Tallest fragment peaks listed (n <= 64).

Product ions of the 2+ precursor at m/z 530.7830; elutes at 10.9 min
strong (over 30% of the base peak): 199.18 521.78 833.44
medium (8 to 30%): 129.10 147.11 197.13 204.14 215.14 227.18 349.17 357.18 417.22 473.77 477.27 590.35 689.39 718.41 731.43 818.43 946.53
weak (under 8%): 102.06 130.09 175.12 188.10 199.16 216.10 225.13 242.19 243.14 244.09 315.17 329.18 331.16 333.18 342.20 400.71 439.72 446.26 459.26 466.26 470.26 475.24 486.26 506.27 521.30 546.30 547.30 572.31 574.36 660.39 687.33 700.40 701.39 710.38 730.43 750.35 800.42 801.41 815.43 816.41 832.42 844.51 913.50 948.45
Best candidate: EIEDKIEGK, probability 0.99
PTMs: none
Monoisotopic mass: 1059.5448 Da
Mass error: +6.3 ppm
Share of listed intensity explained: 30%
Bond coverage: 8 of 8
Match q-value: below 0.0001
Protein match: DUF22 domain-containing protein (MMP1047, Q6LYE4)
Residues: 10-18
Observed mass: 1059.551 Da
Residues the ladder does not order: none
Marked peaks: 102.06 a1, 129.10 y1-18, 130.09 y1-17, 147.11 y1, 204.14 y2, 215.14 a2, 225.13 b2-18, 243.14 b2, 315.17 y3-18, 333.18 y3, 400.71 y7-18^2+, 446.26 y4, 466.26 y8^2+, 486.26 int. IEDK, 521.78 prec-18^2+, 574.36 y5, 689.39 y6, 710.38 b6-18, 800.42 y7-18, 801.41 y7-17, 818.43 y7, 913.50 y8-18

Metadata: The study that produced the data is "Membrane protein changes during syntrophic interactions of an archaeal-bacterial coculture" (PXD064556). The study covers Nitratidesulfovibrio vulgaris str. Hildenborough and Methanococcus maripaludis S2. Recorded for this sample: material: whole cells; medium: CCMA medium, anaerobic, 37 °C; time: stationary phase. Digestion was done with trypsin. Note that the data were acquired on Orbitrap Exploris 480 with HCD fragmentation.